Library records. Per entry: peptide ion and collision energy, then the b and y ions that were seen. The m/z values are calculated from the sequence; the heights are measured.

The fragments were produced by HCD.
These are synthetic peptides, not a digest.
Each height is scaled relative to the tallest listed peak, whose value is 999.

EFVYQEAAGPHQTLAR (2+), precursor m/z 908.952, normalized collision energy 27
175.12 224 y(1)
277.12 778 b(2)
376.19 462 b(3)
460.29 190 y(4)
588.35 181 y(5)
721.36 774 y(13)(2+)
822.46 436 y(7)
867.39 234 b(7)
879.48 999 y(8)
950.52 752 y(9)
1021.55 737 y(10)
1150.60 395 y(11)
1278.65 406 y(12)
1441.72 310 y(13)

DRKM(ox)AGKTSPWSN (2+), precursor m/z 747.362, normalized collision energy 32
133.06 65 y(1)
220.09 159 y(2)
272.14 118 b(2)
400.23 82 b(3)
402.21 19 b(7)(2+)
406.17 159 y(3)
496.25 156 b(9)(2+)
503.22 999 y(4)
544.78 209 b(10)(2+)
547.27 77 b(4)
590.26 210 y(5)
611.80 33 y(11)(2+)
618.30 72 b(5)
637.82 827 b(11)(2+)
675.32 78 b(6)
681.34 855 b(12)(2+)
689.85 434 y(12)(2+)
691.30 49 y(6)
803.42 207 b(7)
819.40 35 y(7)
904.47 144 b(8)
947.46 104 y(9)
991.50 313 b(9)
1274.63 23 b(11)

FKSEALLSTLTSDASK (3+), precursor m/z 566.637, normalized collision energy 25
147.11 18 y(1)
234.14 32 y(2)
276.17 70 b(2)
282.14 5 b(5)(2+)
304.65 25 y(6)(2+)
305.18 50 y(3)
338.69 47 b(6)(2+)
361.19 66 y(7)(2+)
363.20 9 b(3)
395.23 142 b(7)(2+)
411.71 47 y(8)(2+)
420.21 51 y(4)
438.74 55 b(8)(2+)
455.23 51 y(9)(2+)
489.27 20 b(9)(2+)
492.25 13 b(4)
507.24 261 y(5)
511.77 21 y(10)(2+)
545.81 16 b(10)(2+)
563.28 89 b(5)
596.33 33 b(11)(2+)
608.29 999 y(6)
639.85 2 b(12)(2+)
676.37 547 b(6)
697.36 4 b(13)(2+)
711.87 3 y(14)(2+)
721.37 387 y(7)
775.92 2 y(15)(2+)
776.40 3 b(15)(2+)
789.45 235 b(7)
822.42 213 y(8)
876.48 72 b(8)
909.45 311 y(9)
977.53 103 b(9)
1022.54 29 y(10)
1090.61 10 b(10)

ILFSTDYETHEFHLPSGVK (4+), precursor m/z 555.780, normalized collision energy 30
147.11 141 y(1)
227.18 783 b(2)
244.15 42 y(5)(2+)
303.20 38 y(3)
369.22 61 y(7)(2+)
487.29 684 y(5)
507.27 46 y(9)(2+)
575.80 94 y(10)(2+)
587.28 168 y(15)(3+)
600.37 184 y(6)
604.29 86 b(10)(2+)
610.96 125 b(15)(3+)
616.29 297 y(16)(3+)
626.33 256 y(11)(2+)
665.31 389 y(17)(3+)
690.85 228 y(12)(2+)
703.01 48 y(18)(3+)
737.43 105 y(7)
772.38 492 y(13)(2+)
829.89 473 y(14)(2+)
880.42 886 y(15)(2+)
884.50 100 y(8)
915.94 82 b(15)(2+)
923.93 999 y(16)(2+)
1013.54 78 y(9)

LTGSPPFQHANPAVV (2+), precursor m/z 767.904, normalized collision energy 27
118.09 17 y(1)
215.14 530 b(2)
217.15 358 y(2)
272.16 55 b(3)
288.19 12 y(3)
359.19 547 b(4)
385.24 567 y(4)
456.25 80 b(5)
499.29 41 y(5)
553.30 190 b(6)
575.79 263 b(11)(2+)
588.81 446 y(11)(2+)
624.31 151 b(12)(2+)
632.33 15 y(12)(2+)
659.83 999 b(13)(2+)
660.84 47 y(13)(2+)
700.37 278 b(7)
707.38 70 y(7)
709.36 486 b(14)(2+)
711.36 19 y(14)(2+)
828.43 40 b(8)
835.44 22 y(8)
965.48 28 b(9)
982.51 31 y(9)
1036.52 63 b(10)
1079.56 163 y(10)
1150.56 470 b(11)
1176.62 804 y(11)
1263.65 30 y(12)
1318.65 129 b(13)
1320.67 165 y(13)
1421.72 16 y(14)

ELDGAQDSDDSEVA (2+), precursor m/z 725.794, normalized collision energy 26
189.12 447 y(2)
486.22 94 b(5)
614.28 140 b(6)
729.30 127 b(7)
816.34 54 b(8)
931.36 89 b(9)
1046.39 294 b(10)
1133.42 185 b(11)
1262.47 999 b(12)

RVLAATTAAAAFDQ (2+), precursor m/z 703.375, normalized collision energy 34
147.08 918 y(1)
256.18 22 b(2)
262.10 999 y(2)
357.22 93 b(7)(2+)
369.26 41 b(3)
392.74 505 b(8)(2+)
409.17 201 y(3)
428.26 634 b(9)(2+)
440.30 61 b(4)
463.77 150 b(10)(2+)
480.21 65 y(4)
499.29 14 b(11)(2+)
511.34 96 b(5)
551.25 32 y(5)
612.38 81 b(6)
622.28 13 y(6)
713.43 157 b(7)
784.47 360 b(8)
855.50 490 b(9)
926.54 530 b(10)
997.58 747 b(11)
1144.65 316 b(12)
1259.67 361 b(13)

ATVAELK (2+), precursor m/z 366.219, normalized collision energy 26
147.11 226 y(1)
173.09 407 b(2)
260.20 516 y(2)
272.16 42 b(3)
280.18 82 y(5)(2+)
330.70 40 y(6)(2+)
389.24 196 y(3)
460.28 999 y(4)
559.34 978 y(5)
660.39 231 y(6)

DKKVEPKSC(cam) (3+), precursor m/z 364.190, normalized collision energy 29
179.05 406 y(1)
236.15 52 b(4)(2+)
244.13 108 b(2)
246.12 260 y(4)(2+)
266.08 239 y(2)
300.67 72 b(5)(2+)
372.22 69 b(3)
394.18 224 y(3)
424.22 202 y(7)(2+)
471.29 67 b(4)
488.27 67 y(8)(2+)
491.23 999 y(4)
600.34 52 b(5)
620.27 84 y(5)
719.34 52 y(6)

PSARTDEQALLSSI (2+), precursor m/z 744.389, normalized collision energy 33
132.10 66 y(1)
185.09 11 b(2)
219.13 195 y(2)
306.17 80 y(3)
379.18 12 b(7)(2+)
412.23 19 b(4)
419.25 22 y(4)
443.21 360 b(8)(2+)
478.73 999 b(9)(2+)
532.33 7 y(5)
535.27 279 b(10)(2+)
591.81 45 b(11)(2+)
628.30 59 b(6)
635.33 34 b(12)(2+)
678.84 8 b(13)(2+)
757.35 59 b(7)
885.41 106 b(8)
956.44 382 b(9)
1069.53 397 b(10)
1182.61 164 b(11)
1269.64 40 b(12)
1303.69 7 y(12)
1356.68 4 b(13)
1390.72 9 y(13)

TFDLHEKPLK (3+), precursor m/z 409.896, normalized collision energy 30
147.11 718 y(1)
249.12 108 b(2)
260.20 118 y(2)
357.25 478 y(3)
376.23 748 y(6)(2+)
432.77 579 y(7)(2+)
485.34 128 y(4)
490.28 999 y(8)(2+)
563.82 922 y(9)(2+)
614.29 46 b(5)
614.39 380 y(5)
751.45 290 y(6)

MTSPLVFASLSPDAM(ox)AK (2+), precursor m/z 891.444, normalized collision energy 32
147.11 188 y(1)
218.15 111 y(2)
233.10 152 b(2)
320.13 116 b(3)
365.19 241 y(3)
417.18 119 b(4)
436.22 393 y(4)
530.26 238 b(5)
551.25 54 y(5)
577.28 38 y(11)(2+)
629.33 177 b(6)
648.30 999 y(6)
731.88 68 y(14)(2+)
735.33 788 y(7)
776.40 63 b(7)
848.42 325 y(8)
935.45 649 y(9)
1006.49 606 y(10)
1153.56 912 y(11)
1252.62 268 y(12)
1365.71 69 y(13)
1462.76 74 y(14)

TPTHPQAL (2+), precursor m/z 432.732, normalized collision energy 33
132.10 950 y(1)
199.11 232 b(2)
203.14 542 y(2)
300.16 60 b(3)
331.20 69 y(3)
331.67 450 b(6)(2+)
367.19 113 b(7)(2+)
382.21 271 y(7)(2+)
428.25 999 y(4)
437.21 570 b(4)
534.27 105 b(5)
565.31 71 y(5)
662.33 358 b(6)
666.36 212 y(6)
733.36 285 b(7)
763.41 433 y(7)

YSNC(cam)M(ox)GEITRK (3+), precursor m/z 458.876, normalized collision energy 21
147.11 7 y(1)
202.63 3 y(3)(2+)
251.10 126 b(2)
259.18 30 y(4)(2+)
303.21 4 y(2)
323.70 6 y(5)(2+)
352.21 18 y(6)(2+)
404.26 46 y(3)
425.73 20 y(7)(2+)
505.74 83 y(8)(2+)
517.35 71 y(4)
525.18 11 b(4)
562.76 662 y(9)(2+)
606.28 999 y(10)(2+)
614.76 5 b(10)(2+)
646.39 10 y(5)
672.21 7 b(5)
703.41 24 y(6)
729.23 11 b(6)
850.45 5 y(7)
858.28 15 b(7)